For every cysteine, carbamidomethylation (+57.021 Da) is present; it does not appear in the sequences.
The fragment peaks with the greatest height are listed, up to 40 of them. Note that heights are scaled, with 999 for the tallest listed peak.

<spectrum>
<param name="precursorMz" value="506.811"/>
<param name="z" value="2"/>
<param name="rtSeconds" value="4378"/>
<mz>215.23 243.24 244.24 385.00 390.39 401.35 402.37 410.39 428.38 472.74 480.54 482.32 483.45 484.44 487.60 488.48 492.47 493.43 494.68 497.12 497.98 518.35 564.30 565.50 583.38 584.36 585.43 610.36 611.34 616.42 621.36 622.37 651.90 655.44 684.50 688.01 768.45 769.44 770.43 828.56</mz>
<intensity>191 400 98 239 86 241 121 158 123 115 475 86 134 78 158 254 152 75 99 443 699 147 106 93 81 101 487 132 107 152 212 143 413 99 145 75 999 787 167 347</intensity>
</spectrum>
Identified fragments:
497.98 parent-H2O++
585.43 y5+
828.56 y8+
401.35 y3+
684.50 y6+
428.38 b5+
584.36 a7+
Match: ALGSVSPLLR
Conf.: firm, 99%
Also possible: none found
Chemical formula: C45H81N13O13; Backbone bonds with an ion: 4 of 9; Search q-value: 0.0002; Observed mass: 1011.607 Da; Stretches of unproven order: A1-L2, G3-S4, S6-P7, L8-R10

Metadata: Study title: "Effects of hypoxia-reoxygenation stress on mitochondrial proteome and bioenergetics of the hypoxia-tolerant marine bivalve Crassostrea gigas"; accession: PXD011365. Sample species: Magallana gigas. The sample: material: gill mitochondria; extract: phosphoprotein-enriched mitochondrial proteins. enzyme=trypsin. Fragmented by CID. Low-resolution MS/MS; allow 0.5 m/z on fragment masses.